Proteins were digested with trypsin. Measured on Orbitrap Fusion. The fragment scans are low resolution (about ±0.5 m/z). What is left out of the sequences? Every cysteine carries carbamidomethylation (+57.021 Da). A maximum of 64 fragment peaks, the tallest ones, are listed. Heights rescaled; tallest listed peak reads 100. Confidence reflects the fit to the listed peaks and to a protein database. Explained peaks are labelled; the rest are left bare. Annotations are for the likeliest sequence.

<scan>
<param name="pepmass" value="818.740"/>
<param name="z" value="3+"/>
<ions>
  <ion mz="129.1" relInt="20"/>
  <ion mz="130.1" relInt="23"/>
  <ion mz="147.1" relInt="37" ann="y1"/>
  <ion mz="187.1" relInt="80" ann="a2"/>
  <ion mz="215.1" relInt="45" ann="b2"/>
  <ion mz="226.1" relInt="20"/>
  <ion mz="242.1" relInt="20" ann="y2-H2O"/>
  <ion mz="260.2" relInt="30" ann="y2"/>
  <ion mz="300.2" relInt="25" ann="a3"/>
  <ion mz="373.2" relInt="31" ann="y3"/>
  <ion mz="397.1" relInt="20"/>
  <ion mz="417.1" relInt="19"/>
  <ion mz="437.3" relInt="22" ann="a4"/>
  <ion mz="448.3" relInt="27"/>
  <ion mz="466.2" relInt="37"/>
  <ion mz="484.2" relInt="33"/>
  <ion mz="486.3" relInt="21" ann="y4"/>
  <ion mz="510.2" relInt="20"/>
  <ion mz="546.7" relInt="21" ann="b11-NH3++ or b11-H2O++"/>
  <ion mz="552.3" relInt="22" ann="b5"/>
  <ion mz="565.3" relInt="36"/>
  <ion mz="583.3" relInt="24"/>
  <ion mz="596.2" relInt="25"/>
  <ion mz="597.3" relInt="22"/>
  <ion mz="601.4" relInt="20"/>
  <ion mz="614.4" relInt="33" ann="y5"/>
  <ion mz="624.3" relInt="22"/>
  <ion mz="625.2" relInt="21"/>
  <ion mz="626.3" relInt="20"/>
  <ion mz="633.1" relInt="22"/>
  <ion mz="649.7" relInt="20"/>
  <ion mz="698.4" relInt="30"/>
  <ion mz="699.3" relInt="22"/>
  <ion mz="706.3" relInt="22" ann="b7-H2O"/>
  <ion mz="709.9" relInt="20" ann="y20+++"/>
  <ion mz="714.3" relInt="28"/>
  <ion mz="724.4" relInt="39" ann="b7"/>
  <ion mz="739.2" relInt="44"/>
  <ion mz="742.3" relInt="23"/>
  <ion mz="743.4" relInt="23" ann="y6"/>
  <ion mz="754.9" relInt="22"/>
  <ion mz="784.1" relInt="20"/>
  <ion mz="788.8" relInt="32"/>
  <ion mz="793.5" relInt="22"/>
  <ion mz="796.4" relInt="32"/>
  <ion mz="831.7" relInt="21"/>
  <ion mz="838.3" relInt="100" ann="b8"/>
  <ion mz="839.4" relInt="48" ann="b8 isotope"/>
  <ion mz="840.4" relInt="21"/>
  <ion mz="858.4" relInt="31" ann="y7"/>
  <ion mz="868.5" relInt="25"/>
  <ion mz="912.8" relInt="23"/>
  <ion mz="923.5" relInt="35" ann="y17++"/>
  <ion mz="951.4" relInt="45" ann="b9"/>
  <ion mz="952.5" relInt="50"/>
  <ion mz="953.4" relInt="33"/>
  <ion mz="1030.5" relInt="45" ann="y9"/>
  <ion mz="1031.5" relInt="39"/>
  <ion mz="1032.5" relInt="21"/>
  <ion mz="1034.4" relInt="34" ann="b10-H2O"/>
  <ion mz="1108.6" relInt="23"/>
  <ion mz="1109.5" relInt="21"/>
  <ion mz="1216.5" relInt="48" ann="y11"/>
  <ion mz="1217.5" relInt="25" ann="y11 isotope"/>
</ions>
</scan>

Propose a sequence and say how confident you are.
TIIHSGDNLTGEGEGDDEQIILK
Posterior probability: 99%

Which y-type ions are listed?
y1, y2, y3, y4, y5, y6, y7, y9, y11, y17 and y20.

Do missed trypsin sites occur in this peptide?
Missed cleavages: none.

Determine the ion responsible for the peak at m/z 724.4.
Identity of m/z 724.4: b7 - the first 7 residues (TIIHSGD), charge 1+.

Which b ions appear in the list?
b2, b5, b7, b8 and b9.